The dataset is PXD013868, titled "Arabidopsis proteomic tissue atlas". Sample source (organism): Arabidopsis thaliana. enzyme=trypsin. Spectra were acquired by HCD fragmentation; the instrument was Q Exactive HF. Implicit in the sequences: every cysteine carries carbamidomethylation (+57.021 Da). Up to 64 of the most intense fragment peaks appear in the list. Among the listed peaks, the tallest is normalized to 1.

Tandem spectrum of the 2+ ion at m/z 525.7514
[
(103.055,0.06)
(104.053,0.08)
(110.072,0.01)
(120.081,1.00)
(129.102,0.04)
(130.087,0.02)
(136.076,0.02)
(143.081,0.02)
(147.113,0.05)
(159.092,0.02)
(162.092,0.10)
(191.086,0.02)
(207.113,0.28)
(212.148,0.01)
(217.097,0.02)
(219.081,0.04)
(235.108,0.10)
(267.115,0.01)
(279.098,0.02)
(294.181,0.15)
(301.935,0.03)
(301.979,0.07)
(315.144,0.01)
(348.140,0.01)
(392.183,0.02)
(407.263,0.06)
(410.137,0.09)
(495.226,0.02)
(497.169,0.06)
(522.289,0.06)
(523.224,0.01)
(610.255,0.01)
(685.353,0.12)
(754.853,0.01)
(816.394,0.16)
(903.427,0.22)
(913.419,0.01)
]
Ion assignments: immonium M (104.05), immonium F (120.08), y1-H2O (129.10), y1-NH3 (130.09), immonium Y (136.08), y1 (147.11), SM-CO internal (191.09), a2 (207.11), b2-H2O (217.10), SM internal (219.08), b2 (235.11), YD internal (279.10), y2 (294.18), b3-H2O (348.14), YDI internal (392.18), y3 (407.26), MYD internal (410.14), SMYD internal (497.17), y4 (522.29), MYDI internal (523.22), y5 (685.35), y6 (816.39), y7 (903.43)
Peptide call: FSMYDIFK
Assignment confidence: very strong
Molecular formula: C51H71N9O13S
Calculated monoisotopic mass: 1049.4892 Da
Intensity explained: 87%
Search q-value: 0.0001
Precursor neutral mass: 1049.488 Da